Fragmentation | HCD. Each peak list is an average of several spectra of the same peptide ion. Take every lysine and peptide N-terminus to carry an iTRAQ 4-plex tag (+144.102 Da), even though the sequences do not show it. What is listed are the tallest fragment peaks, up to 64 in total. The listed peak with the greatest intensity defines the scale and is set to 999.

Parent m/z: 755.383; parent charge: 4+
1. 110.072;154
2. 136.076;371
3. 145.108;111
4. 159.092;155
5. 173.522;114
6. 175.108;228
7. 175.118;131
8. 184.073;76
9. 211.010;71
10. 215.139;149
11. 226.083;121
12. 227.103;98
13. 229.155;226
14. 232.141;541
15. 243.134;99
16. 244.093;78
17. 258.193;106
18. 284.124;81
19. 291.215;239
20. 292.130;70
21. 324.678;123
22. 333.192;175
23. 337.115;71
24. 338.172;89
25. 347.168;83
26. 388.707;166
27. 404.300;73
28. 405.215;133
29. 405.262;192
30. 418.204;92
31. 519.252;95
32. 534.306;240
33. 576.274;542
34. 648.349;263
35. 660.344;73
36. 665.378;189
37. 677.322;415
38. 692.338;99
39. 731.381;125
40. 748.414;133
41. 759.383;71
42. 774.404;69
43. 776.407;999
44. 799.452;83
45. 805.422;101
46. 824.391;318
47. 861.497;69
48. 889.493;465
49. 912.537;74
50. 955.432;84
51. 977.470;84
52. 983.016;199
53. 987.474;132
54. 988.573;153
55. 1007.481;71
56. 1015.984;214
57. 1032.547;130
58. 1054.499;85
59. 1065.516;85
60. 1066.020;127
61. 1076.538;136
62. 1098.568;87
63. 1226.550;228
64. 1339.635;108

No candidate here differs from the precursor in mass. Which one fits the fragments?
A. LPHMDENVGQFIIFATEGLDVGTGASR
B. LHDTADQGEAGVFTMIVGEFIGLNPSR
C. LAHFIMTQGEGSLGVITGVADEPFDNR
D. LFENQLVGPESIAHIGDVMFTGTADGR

Option D. b and y ions matched: 4 for A, 3 for B, 2 for C and 23 for D.

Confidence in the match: 0.99
Matched peaks: H immonium (110.072), whole tag (145.108), y1+ (175.118), int. EN-H2O (226.083), int. PE (227.103), y2+ (232.141), int. EN (244.093), b1+ (258.193), int. GPE (284.124), y3+ (347.168), b2+ (405.262), y4+ (418.204), y5+ (519.252), b3+ (534.306), y6+ (576.274), b4+ (648.349), y7+ (677.322), a5+ (748.414), b5-NH3+ (759.383), b5+ (776.407), y8+ (824.391), a6+ (861.497), b6+ (889.493), y9+ (955.432), b17++ (983.016), y19++ (987.474), y20-NH3++ (1007.481), y20++ (1015.984), b18++ (1032.547), y10+ (1054.499), y21++ (1065.516), y21++ isotope (1066.020), y12+ (1226.550), y13+ (1339.635)